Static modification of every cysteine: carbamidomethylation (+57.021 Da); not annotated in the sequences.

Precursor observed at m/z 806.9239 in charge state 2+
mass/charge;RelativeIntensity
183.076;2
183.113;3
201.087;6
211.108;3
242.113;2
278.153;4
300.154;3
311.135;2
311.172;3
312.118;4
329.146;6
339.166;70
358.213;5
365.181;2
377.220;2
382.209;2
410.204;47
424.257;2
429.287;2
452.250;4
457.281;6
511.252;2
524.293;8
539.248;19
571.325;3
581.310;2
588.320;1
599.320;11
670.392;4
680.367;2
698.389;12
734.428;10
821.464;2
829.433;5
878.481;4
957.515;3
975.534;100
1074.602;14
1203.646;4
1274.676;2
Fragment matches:
278.153 y2
377.220 y3
524.293 y4
734.428 y6
821.464 y7
878.481 y8
975.534 y9
1074.602 y10
1203.646 y11
1274.676 y12
211.108 b2
339.166 b3
410.204 b4
539.248 b5
957.515 y9-H2O
183.113 a2
311.172 a3
382.209 a4
511.252 a5
183.076 int. AE-H2O
201.087 int. AE
242.113 int. PGS
300.154 int. AEV
311.135 int. QAE-H2O
329.146 int. QAE
358.213 int. PIF
452.250 int. PGSPI
457.281 int. PIFV
588.320 int. PIFVM
599.320 int. PGSPIF
Possible sequences:
  (pyro)-QVQAEVPGSPIFVMK - confident
Modified residues: cyclisation to pyroglutamate on the N-terminus
Calculated mass: 1611.8331 Da
Precursor error: +0.1 ppm
Intensity explained: 90%
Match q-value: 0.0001
Measured neutral mass: 1611.833 Da

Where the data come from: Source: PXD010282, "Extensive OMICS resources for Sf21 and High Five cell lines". Organisms in this study: Spodoptera frugiperda and Trichoplusia ni. Sample details: strain: High Five; material: cells; extract: tryptic peptides, high pH reversed-phase prefractionated; method: MaxQuant Andromeda peak list, HCD FTMS. The protease used was trypsin. Fragment peaks have been charge-reduced to 1+ wherever their charge could be determined.